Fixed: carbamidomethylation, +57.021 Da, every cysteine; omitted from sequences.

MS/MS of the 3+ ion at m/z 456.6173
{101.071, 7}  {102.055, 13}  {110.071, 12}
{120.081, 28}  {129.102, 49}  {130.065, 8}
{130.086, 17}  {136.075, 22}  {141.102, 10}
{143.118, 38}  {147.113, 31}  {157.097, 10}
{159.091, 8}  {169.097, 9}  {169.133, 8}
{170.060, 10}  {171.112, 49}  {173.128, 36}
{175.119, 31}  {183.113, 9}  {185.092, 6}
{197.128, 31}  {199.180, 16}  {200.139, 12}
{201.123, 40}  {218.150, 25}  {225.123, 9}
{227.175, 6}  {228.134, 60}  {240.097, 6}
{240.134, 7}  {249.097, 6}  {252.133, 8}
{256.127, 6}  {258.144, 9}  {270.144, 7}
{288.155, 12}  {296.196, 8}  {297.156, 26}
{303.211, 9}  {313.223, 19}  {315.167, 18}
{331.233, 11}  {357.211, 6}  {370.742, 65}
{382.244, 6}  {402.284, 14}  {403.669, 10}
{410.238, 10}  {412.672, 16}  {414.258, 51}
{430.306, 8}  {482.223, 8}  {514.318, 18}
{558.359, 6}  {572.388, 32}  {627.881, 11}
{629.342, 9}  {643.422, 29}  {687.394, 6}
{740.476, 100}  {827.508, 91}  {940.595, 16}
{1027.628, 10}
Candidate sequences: {"LGGLSISPAGIVKR": "99%"}
Modifications: none
Molecular formula: C61H110N18O17
Monoisotopic mass: 1366.8296 Da
Error: +0.3 ppm
Backbone bonds with an ion: 12 of 13
Organism: Homo sapiens
Measured neutral mass: 1366.830 Da
Residues whose order the peaks leave open: G10-I11
Identified fragments: y1 (175.119), y2 (303.211), y3 (402.284), y5 (572.388), y6 (643.422), y7 (740.476), y7(2+) (370.742), y8 (827.508), y8(2+) (414.258), y9 (940.595), y10 (1027.628), y10(2+) (514.318), y13(2+) (627.881), b2 (171.112), b3 (228.134), b5-H2O (410.238), a2 (143.118), a3 (200.139), int. PA-CO (141.102), int. SP-CO (157.097), int. PA (169.097), int. LS-CO (173.128), int. LS-H2O (183.113), int. SP (185.092), int. LS (201.123), int. GLS-H2O (240.134), int. SPA (256.127), int. GLS (258.144), int. SIS-H2O (270.144), int. SIS (288.155), int. GGLS (315.167)

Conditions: Organism: Homo sapiens. The sample: material: ejaculated spermatozoa. The digesting enzyme was trypsin. Fragmentation used: HCD.